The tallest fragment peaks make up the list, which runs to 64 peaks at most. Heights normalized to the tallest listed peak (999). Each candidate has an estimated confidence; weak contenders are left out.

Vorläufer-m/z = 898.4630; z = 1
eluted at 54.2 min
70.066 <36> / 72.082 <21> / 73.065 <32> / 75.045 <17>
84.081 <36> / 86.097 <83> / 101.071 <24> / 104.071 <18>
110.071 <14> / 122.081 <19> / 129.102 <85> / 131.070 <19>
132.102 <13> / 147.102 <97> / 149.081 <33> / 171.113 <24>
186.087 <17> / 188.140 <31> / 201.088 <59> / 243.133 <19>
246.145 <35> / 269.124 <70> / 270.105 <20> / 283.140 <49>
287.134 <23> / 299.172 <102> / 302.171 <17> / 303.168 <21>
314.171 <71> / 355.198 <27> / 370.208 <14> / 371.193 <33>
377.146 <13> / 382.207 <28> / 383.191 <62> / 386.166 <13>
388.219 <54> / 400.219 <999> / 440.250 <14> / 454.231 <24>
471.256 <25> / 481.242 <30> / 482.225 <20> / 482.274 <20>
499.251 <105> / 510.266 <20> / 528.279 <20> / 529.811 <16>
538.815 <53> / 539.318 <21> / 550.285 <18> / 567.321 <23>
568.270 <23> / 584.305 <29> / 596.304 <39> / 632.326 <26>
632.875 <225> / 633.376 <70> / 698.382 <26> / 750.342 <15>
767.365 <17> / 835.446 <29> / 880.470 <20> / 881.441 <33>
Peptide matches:
* AELGQPGNL	confident
Modifications: none
Molecular formula: C38H63N11O14
Monoisotopic mass: 897.4556 Da
Precursor error: +0.1 ppm
Cleavages seen: 7 of 8
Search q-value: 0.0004
Taxon: Homo sapiens
Precursor neutral mass: 897.456 Da
Residues whose order the peaks leave open: A1-E2
Fragment matches:
* 70.066 = immonium P
* 86.097 = immonium L/I
* 101.071 = immonium Q
* 132.102 = y1
* 171.113 = int(LG)
* 186.087 = int(GQ)
* 201.088 = b2
* 243.133 = int(EL)
* 246.145 = y2
* 269.124 = int(PGN)
* 283.140 = int(GQP)
* 299.172 = int(LGQ)
* 303.168 = y3
* 314.171 = b3
* 371.193 = b4
* 382.207 = y4-H2O
* 383.191 = y4-NH3
* 400.219 = y4
* 471.256 = a5
* 481.242 = b5-H2O
* 482.225 = b5-NH3
* 499.251 = b5
* 528.279 = y5
* 568.270 = y6-NH3
* 596.304 = b6
* 698.382 = y7
* 750.342 = b8-NH3
* 767.365 = b8
* 881.441 = prec-NH3

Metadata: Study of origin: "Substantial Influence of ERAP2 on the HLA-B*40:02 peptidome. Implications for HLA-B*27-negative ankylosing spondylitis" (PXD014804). Organism of origin: Homo sapiens. Sample details: strain: HMy2.C1R transfected with HLA-B*40:02; material: B lymphoblastoid cells; extract: HLA class I-bound peptides (W6/32 immunoaffinity, acid elution). Protease treatment was omitted before the peptides were measured. Fragmentation was carried out by HCD, with Q Exactive as the instrument.